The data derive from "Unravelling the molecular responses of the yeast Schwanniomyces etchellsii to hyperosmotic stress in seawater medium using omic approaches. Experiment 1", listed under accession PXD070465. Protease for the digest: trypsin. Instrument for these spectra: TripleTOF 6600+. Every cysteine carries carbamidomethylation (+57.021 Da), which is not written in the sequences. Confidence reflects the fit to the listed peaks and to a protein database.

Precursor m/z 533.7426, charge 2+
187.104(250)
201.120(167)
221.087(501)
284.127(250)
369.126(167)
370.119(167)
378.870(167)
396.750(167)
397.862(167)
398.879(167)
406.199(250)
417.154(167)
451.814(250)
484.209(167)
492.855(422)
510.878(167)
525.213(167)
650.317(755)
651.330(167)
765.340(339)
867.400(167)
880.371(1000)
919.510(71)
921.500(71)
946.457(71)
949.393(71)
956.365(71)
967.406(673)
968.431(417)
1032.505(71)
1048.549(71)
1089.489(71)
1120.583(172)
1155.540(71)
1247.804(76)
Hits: {"VSDDPFSGSR": 0.99}
Mass error: -1.9 ppm
Matched intensity: 48%
Cleavages seen: 5 of 9
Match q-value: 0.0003
Peak labels: b2 187.10, b3-H2O 284.13, y4 406.20, b4 417.15, y9++ 484.21, y6 650.32, y7 765.34, y8 880.37, y9-H2O 949.39, y9 967.41